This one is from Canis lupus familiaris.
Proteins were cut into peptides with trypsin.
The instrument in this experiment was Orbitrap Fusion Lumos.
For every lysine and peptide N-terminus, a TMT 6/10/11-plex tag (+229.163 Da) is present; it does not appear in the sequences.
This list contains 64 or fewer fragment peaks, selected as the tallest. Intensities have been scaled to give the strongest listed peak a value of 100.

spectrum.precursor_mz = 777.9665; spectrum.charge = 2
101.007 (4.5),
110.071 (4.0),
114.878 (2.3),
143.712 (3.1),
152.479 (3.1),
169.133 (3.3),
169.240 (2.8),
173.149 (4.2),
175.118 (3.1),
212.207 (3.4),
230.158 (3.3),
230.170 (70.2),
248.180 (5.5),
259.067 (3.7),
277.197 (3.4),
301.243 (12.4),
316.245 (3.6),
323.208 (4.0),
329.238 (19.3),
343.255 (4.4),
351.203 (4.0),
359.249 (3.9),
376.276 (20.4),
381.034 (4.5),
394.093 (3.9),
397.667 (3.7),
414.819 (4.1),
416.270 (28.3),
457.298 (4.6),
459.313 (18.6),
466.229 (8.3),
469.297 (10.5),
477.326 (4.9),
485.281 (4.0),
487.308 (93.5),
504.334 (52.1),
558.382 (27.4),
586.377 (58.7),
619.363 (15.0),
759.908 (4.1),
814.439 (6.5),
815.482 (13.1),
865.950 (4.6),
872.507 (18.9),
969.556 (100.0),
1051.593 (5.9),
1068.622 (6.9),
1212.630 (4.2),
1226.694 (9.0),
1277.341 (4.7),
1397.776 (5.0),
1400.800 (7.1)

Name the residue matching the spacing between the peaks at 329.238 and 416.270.
Observed difference: 87.032. Matching residue: serine (S). Residue mass: 87.032.

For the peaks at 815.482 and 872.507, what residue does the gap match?
A gap of 57.025 fits glycine (G), residue mass 57.021.

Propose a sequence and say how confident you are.
VSAVPGPVDQK
Probability correct: 99%

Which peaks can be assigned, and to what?
y1 +K = 376.28, y2 +Q = 504.33, y3 +D = 619.36, y5 +PV = 815.48, y6 +G = 872.51, y7 +P = 969.56, y7^2 = 485.28, y8 +V = 1068.62, y10 +SA = 1226.69, b1 +V = 329.24, b2 +S = 416.27, b3 +A = 487.31, b4 +V = 586.38, b9 = 1051.59, y1-NH3 = 359.25, b3-H2O = 469.30, a1 = 301.24, a3 = 459.31, a4 = 558.38, VPGP internal = 351.20, PGPVD internal = 466.23, cleaved tag = 230.17